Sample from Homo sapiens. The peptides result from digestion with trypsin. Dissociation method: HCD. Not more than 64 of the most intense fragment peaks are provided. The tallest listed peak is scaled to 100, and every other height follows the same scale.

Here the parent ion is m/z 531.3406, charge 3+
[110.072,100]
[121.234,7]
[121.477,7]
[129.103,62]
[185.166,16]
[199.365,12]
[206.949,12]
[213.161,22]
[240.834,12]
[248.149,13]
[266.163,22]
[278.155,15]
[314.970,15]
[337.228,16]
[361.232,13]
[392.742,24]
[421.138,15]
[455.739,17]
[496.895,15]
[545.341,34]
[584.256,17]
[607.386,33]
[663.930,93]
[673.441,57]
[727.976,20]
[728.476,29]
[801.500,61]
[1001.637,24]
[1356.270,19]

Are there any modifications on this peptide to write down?
No modifications to list.

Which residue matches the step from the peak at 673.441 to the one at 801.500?
Gap of 128.059 observed, consistent with residue mass 128.059 for glutamine (Q).

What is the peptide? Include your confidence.
HKIVISIQKLKER, probability 99%

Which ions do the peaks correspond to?
  110.072 immonium H
  663.930 y11 2+
  801.500 y6
  673.441 y5
  545.341 y4
  607.386 y10 2+
  728.476 y12 2+ 13C
  392.742 y6-NH3 2+
  213.161 int. IV
  266.163 b2
  727.976 y12 2+
  185.166 int. IV-CO
  337.228 y5 2+
  361.232 b3-H2O
  248.149 b2-H2O

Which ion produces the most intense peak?
The signal at m/z 110.072 is annotated immonium H: the immonium ion of histidine.